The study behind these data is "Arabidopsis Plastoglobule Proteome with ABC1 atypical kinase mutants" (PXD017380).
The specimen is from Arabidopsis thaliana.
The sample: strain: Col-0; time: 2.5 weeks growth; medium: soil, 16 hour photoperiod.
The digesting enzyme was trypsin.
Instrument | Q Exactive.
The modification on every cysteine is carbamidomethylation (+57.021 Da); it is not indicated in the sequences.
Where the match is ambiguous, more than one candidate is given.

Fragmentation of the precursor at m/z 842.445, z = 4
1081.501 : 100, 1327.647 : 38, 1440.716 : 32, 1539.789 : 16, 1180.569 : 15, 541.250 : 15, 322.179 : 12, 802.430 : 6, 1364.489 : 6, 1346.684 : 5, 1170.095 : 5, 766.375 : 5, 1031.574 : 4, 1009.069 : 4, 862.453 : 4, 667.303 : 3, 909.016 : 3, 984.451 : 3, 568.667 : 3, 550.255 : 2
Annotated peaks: 667.303 -> y5, 766.375 -> y6 +V, 984.451 -> y7 +W[Dioxidation], 1081.501 -> y8 +P, 541.250 -> y8++, 1180.569 -> y9 +V, 1327.647 -> y10 +F, 1440.716 -> y11 +L, 1539.789 -> y12 +V, 1170.095 -> y20++
Match: GPAPLSLALAHADIDEAGKVLFVPW[Dioxidation]VETDFR (toss-up, 40%)